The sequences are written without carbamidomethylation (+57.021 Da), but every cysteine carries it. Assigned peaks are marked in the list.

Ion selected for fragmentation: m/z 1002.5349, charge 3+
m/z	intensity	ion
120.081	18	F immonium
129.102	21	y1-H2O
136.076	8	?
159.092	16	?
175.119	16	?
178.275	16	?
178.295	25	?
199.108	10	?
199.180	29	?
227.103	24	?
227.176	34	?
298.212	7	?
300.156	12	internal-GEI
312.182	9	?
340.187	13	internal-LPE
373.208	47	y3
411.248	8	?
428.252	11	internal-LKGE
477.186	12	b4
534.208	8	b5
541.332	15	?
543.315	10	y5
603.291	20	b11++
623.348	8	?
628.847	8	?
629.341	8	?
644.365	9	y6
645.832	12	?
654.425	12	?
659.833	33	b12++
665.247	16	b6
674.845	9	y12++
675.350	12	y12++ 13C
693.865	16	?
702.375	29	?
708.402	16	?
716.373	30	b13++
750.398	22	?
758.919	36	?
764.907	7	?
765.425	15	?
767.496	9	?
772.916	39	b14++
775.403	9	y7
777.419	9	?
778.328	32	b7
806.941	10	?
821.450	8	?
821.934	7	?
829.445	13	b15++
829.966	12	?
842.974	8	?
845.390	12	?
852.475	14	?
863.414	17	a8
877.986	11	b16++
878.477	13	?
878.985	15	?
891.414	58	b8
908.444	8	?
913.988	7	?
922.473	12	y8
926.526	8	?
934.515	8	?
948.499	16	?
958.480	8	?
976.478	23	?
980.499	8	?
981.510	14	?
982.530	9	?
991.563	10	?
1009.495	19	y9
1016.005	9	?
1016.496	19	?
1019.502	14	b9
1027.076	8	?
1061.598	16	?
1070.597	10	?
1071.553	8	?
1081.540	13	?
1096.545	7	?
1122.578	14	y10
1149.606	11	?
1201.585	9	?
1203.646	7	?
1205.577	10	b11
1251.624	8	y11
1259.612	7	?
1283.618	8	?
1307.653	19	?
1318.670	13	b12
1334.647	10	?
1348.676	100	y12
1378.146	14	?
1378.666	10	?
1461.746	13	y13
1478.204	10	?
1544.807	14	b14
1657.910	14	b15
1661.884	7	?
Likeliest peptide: [Gln->pyro-Glu]-QNNHGMLLKGEILLLPELSFMTGIPEK (99%)
Molecular formula: C136H221N33O39S2
Monoisotopic mass: 3004.5766 Da
Share of listed intensity explained: 45%
Cleavages seen: 19 of 26
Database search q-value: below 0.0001
Species: Mus musculus
Order taken from the database: Q1-H4, G10-E11, G23-I24, P25-K27

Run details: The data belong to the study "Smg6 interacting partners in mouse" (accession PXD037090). The sample was sourced from Mus musculus. Experimental condition: material: chromatoid body from testis; genotype: control (Smg6 floxed, Ngn3-Cre negative); extract: DDX4 immunoprecipitation (chromatoid body isolation). The enzyme used for digestion was trypsin. Data were collected with HCD fragmentation on LTQ Orbitrap Elite.